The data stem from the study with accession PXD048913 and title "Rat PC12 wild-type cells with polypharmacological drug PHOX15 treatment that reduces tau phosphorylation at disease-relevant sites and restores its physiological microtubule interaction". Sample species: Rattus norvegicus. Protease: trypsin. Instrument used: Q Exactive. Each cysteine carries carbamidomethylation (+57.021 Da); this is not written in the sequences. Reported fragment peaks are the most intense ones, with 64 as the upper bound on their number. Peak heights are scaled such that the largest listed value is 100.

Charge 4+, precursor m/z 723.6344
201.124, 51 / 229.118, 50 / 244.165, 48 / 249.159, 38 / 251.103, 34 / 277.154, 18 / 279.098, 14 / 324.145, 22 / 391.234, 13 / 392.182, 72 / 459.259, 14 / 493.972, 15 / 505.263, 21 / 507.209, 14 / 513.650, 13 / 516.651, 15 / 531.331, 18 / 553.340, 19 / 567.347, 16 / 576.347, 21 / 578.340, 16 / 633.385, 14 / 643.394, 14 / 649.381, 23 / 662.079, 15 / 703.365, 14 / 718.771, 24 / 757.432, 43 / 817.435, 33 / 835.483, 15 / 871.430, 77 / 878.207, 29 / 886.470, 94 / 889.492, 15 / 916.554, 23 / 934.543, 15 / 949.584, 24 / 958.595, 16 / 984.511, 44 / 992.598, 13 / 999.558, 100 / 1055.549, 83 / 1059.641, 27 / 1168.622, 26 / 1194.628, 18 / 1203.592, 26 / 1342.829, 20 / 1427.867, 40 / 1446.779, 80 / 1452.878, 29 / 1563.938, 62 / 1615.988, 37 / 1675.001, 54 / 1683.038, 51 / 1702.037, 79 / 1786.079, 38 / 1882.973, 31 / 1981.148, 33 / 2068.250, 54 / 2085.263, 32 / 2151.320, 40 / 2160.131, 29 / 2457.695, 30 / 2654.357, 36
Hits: {"LDYLDLYLIHWPQGFQAGKELFPK": "probable"}
Modifications: none
Formula: C141H203N31O35
Calculated monoisotopic mass: 2890.5058 Da
Explained intensity: 22%
Order not shown by the fragments: L1-D2, D5-L8, I9-W11, P12-L21, P23-K24
What each peak is: a2 = 201.124, b2 = 229.118, y2 = 244.165, y3 = 391.234, b3 = 392.182, b4 = 505.263, int(DYLD) = 507.209, y9-H2O = 999.558, y13 = 1446.779, y16 = 1882.973